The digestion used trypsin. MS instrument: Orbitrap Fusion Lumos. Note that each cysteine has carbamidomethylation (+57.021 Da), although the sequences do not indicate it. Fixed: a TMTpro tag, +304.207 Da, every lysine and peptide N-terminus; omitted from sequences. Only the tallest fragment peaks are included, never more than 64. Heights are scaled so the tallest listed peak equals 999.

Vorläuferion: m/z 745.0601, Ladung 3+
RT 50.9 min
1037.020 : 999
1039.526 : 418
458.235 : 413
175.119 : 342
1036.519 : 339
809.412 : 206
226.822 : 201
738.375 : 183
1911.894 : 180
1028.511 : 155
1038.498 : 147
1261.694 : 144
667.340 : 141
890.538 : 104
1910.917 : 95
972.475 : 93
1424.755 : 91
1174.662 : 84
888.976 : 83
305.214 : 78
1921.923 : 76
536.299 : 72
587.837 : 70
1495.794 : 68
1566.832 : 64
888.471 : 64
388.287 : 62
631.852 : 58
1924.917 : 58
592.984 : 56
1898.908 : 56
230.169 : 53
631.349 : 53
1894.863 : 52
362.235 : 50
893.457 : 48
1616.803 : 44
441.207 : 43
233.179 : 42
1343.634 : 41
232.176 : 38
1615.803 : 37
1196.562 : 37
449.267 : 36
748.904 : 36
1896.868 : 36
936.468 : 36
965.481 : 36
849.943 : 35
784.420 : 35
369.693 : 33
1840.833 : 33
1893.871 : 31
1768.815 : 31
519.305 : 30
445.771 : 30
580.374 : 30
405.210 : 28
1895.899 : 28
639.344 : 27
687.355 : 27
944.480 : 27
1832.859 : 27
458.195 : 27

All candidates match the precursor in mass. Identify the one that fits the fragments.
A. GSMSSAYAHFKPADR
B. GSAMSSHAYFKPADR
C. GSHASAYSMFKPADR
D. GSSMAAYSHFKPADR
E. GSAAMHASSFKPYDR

The answer is D, GSSMAAYSHFKPADR. Matched b and y fragment ions: 15 for A, 13 for B, 11 for C, 23 for D and 4 for E.

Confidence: very strong, 99%
Annotation: 175.119: y1, 305.214: intact tag, 362.235: b1, 441.207: y4-NH3, 445.771: y5++, 449.267: b2, 458.235: y4, 519.305: y6++, 536.299: b3, 587.837: y7++, 631.349: y8++, 631.852: y8++ 13C, 639.344: a4, 667.340: b4, 738.375: b5, 809.412: b6, 888.471: b11++, 888.976: b11++ 13C, 890.538: y5, 936.468: y14++, 944.480: a7, 972.475: b7, 1174.662: y7, 1196.562: b9, 1261.694: y8, 1343.634: b10, 1424.755: y9, 1495.794: y10, 1566.832: y11